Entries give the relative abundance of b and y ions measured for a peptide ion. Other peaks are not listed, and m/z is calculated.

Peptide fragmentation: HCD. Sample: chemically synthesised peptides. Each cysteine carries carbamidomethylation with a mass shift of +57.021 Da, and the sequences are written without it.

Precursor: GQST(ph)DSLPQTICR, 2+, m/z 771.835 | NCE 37
mz:175.12 | relInt:9 | ann:y1
mz:186.09 | relInt:16 | ann:b2
mz:273.12 | relInt:15 | ann:b3
mz:335.15 | relInt:8 | ann:y2
mz:387.70 | relInt:4 | ann:y6++
mz:448.23 | relInt:6 | ann:y3
mz:549.28 | relInt:9 | ann:y4
mz:677.34 | relInt:5 | ann:y5
mz:774.39 | relInt:100 | ann:y6
mz:887.48 | relInt:13 | ann:y7
mz:974.51 | relInt:17 | ann:y8
mz:1089.54 | relInt:8 | ann:y9

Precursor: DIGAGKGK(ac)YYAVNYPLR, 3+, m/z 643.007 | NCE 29
mz:175.12 | relInt:22 | ann:y1
mz:229.12 | relInt:40 | ann:b2
mz:286.14 | relInt:22 | ann:b3
mz:300.16 | relInt:6 | ann:b7++
mz:357.18 | relInt:4 | ann:b4
mz:385.26 | relInt:52 | ann:y3
mz:466.75 | relInt:6 | ann:b9++
mz:548.32 | relInt:40 | ann:y4
mz:599.31 | relInt:4 | ann:b7
mz:662.36 | relInt:100 | ann:y5
mz:761.43 | relInt:67 | ann:y6
mz:769.42 | relInt:19 | ann:b8
mz:785.92 | relInt:13 | ann:y13++
mz:832.47 | relInt:59 | ann:y7
mz:849.95 | relInt:83 | ann:y15++
mz:932.48 | relInt:28 | ann:b9
mz:995.53 | relInt:24 | ann:y8
mz:1158.59 | relInt:7 | ann:y9
mz:1166.58 | relInt:13 | ann:b11

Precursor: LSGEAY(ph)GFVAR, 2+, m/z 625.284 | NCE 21
mz:175.12 | relInt:12 | ann:y1
mz:201.12 | relInt:39 | ann:b2
mz:246.16 | relInt:22 | ann:y2
mz:258.14 | relInt:4 | ann:b3
mz:345.22 | relInt:16 | ann:y3
mz:387.19 | relInt:35 | ann:b4
mz:432.19 | relInt:14 | ann:y7++
mz:458.22 | relInt:15 | ann:b5
mz:492.29 | relInt:5 | ann:y4
mz:496.72 | relInt:9 | ann:y8++
mz:525.23 | relInt:100 | ann:y9++
mz:549.31 | relInt:42 | ann:y5
mz:568.74 | relInt:94 | ann:y10++
mz:701.25 | relInt:17 | ann:b6
mz:758.28 | relInt:2 | ann:b7
mz:792.34 | relInt:49 | ann:y6
mz:863.38 | relInt:76 | ann:y7
mz:905.34 | relInt:6 | ann:b8
mz:992.42 | relInt:7 | ann:y8
mz:1004.41 | relInt:9 | ann:b9
mz:1049.45 | relInt:54 | ann:y9
mz:1075.45 | relInt:6 | ann:b10
mz:1136.48 | relInt:17 | ann:y10

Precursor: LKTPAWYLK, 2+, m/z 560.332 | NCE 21
mz:147.11 | relInt:3 | ann:y1
mz:242.19 | relInt:62 | ann:b2
mz:260.20 | relInt:1 | ann:y2
mz:343.23 | relInt:26 | ann:b3
mz:423.26 | relInt:2 | ann:y3
mz:439.74 | relInt:2 | ann:y7++
mz:503.79 | relInt:12 | ann:y8++
mz:777.43 | relInt:55 | ann:y6
mz:860.47 | relInt:12 | ann:b7
mz:878.48 | relInt:100 | ann:y7
mz:973.55 | relInt:3 | ann:b8
mz:1006.57 | relInt:2 | ann:y8

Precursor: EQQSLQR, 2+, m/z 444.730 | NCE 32
mz:175.12 | relInt:50 | ann:y1
mz:258.11 | relInt:9 | ann:b2
mz:303.18 | relInt:60 | ann:y2
mz:416.26 | relInt:40 | ann:y3
mz:503.29 | relInt:100 | ann:y4
mz:631.35 | relInt:95 | ann:y5

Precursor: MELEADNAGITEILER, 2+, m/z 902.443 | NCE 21
mz:175.12 | relInt:13 | ann:y1
mz:261.09 | relInt:32 | ann:b2
mz:304.16 | relInt:21 | ann:y2
mz:374.17 | relInt:28 | ann:b3
mz:417.25 | relInt:38 | ann:y3
mz:503.22 | relInt:36 | ann:b4
mz:530.33 | relInt:20 | ann:y4
mz:574.25 | relInt:24 | ann:b5
mz:651.34 | relInt:3 | ann:y12++
mz:659.37 | relInt:18 | ann:y5
mz:689.28 | relInt:22 | ann:b6
mz:715.86 | relInt:7 | ann:y13++
mz:760.42 | relInt:72 | ann:y6
mz:772.40 | relInt:62 | ann:y14++
mz:803.32 | relInt:15 | ann:b7
mz:836.92 | relInt:6 | ann:y15++
mz:873.50 | relInt:16 | ann:y7
mz:874.36 | relInt:44 | ann:b8
mz:930.53 | relInt:100 | ann:y8
mz:931.38 | relInt:4 | ann:b9
mz:1001.56 | relInt:35 | ann:y9
mz:1044.47 | relInt:23 | ann:b10
mz:1115.61 | relInt:28 | ann:y10
mz:1145.51 | relInt:5 | ann:b11
mz:1230.63 | relInt:39 | ann:y11
mz:1274.56 | relInt:6 | ann:b12
mz:1301.67 | relInt:42 | ann:y12
mz:1387.64 | relInt:10 | ann:b13
mz:1430.71 | relInt:17 | ann:y13
mz:1500.73 | relInt:4 | ann:b14
mz:1543.80 | relInt:3 | ann:y14
mz:1629.77 | relInt:2 | ann:b15

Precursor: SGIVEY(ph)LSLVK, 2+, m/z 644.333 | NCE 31
mz:145.06 | relInt:4 | ann:b2
mz:147.11 | relInt:11 | ann:y1
mz:246.18 | relInt:8 | ann:y2
mz:258.14 | relInt:61 | ann:b3
mz:357.21 | relInt:7 | ann:b4
mz:359.27 | relInt:6 | ann:y3
mz:446.30 | relInt:13 | ann:y4
mz:466.23 | relInt:3 | ann:y7++
mz:515.76 | relInt:34 | ann:y8++
mz:559.38 | relInt:11 | ann:y5
mz:802.41 | relInt:39 | ann:y6
mz:931.45 | relInt:80 | ann:y7
mz:1030.52 | relInt:100 | ann:y8
mz:1143.61 | relInt:2 | ann:y9